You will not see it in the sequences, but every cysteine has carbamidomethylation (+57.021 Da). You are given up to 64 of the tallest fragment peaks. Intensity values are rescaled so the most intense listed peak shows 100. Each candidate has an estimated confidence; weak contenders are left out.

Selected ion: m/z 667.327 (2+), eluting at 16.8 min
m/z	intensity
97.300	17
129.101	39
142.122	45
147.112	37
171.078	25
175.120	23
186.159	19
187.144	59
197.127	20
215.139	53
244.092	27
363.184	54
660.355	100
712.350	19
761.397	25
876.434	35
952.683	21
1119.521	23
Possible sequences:
1. ITDQDTPSISEK (confidence 99%)
Elemental formula: C55H92N14O24
Calculated mass: 1332.6409 Da
Bond coverage: 6 of 11
Measured neutral mass: 1332.639 Da
Stretches of unproven order: I1-T2, D3-Q4, P7-I9, S10-E11
Labelled peaks: 129.10 (y1-H2O); 147.11 (y1); 187.14 (a2); 197.13 (b2-H2O); 215.14 (b2); 244.09 (int DQ); 363.18 (y3); 660.36 (y6); 761.40 (y7); 876.43 (y8); 1119.52 (y10)

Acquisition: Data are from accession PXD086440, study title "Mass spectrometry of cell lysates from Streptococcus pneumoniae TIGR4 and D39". The study covers Streptococcus pneumoniae TIGR4 and Streptococcus pneumoniae D39. Cell lysates of Streptococcus pneumoniae strains TIGR4, a TIGR4 prp deletion mutant and D39 were fractionated by size-exclusion chromatography to identify an unknown protease. Protein bands from SDS-PAGE of the collected fractions were excised and identified by LC-MS/MS. Recorded for this sample: strain: TIGR4; genotype: wild type; material: cell lysate; extract: size-exclusion fractions 4-5, >10 kDa, SDS-PAGE band. Digested with trypsin. Source instrument: Q Exactive HF.